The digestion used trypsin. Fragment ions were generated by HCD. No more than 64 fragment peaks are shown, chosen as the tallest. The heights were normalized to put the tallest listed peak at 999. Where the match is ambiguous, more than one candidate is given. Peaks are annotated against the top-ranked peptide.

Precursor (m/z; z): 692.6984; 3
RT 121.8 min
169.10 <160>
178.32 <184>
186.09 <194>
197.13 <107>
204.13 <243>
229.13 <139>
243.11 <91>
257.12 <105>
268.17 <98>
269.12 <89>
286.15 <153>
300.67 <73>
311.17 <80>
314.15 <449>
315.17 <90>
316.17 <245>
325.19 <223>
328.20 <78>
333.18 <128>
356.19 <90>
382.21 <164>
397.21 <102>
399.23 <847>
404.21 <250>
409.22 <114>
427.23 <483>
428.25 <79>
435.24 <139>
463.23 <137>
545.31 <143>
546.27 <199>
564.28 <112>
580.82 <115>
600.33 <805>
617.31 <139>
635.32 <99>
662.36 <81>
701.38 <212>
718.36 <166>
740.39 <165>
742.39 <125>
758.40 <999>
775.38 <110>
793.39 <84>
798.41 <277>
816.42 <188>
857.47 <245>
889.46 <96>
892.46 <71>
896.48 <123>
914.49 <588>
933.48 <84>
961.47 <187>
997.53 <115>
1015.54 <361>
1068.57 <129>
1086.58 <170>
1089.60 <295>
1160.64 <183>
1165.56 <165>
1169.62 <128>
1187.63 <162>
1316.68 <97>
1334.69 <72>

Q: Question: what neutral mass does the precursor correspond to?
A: The expression (m/z − 1.00728) × 3 evaluates to 2075.073 Da.

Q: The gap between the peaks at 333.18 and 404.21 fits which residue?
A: Measured gap 71.03 versus residue mass 71.04: a match to alanine (A).

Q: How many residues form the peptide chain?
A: It has 23 residues.

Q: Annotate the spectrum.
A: [(204.13, "y2+ +GK"), (333.18, "y3+ +E"), (404.21, "y4+ +A"), (600.33, "y6+ +PV"), (300.67, "y6++"), (701.38, "y7+ +T"), (758.40, "y8+ +G"), (857.47, "y9+ +V"), (914.49, "y10+ +G"), (1015.54, "y11+ +T"), (1086.58, "y12+ +A"), (1187.63, "y13+ +T"), (1334.69, "y14+ +F"), (186.09, "b3+ +AGG"), (257.12, "b4+ +A"), (314.15, "b5+ +G"), (427.23, "b6+ +I"), (742.39, "b9+ +PAF"), (889.46, "b10+ +F"), (315.17, "y3-H2O+"), (740.39, "y8-H2O+"), (896.48, "y10-H2O+"), (997.53, "y11-H2O+"), (1068.57, "y12-H2O+"), (1169.62, "y13-H2O+"), (1316.68, "y14-H2O+"), (816.42, "y17-H2O++"), (409.22, "b6-H2O+"), (229.13, "a4+"), (286.15, "a5+"), (399.23, "a6+"), (169.10, "int. PA"), (197.13, "int. PV"), (243.11, "int. GGAG"), (268.17, "int. GIP"), (316.17, "int. PAF"), (397.21, "int. PVAE"), (463.23, "int. PAFF"), (564.28, "int. PAFFT"), (635.32, "int. PAFFTA")]

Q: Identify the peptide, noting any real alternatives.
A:
- AGGAGIPAFFTATGVGTPVAEGK - very high

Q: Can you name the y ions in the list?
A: y2, y3, y4, y6, y7, y8, y9, y10, y11, y12, y13 and y14.

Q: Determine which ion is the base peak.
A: mz=758.40; ion=y8+; description=the last 8 residues (GTPVAEGK), charge 1+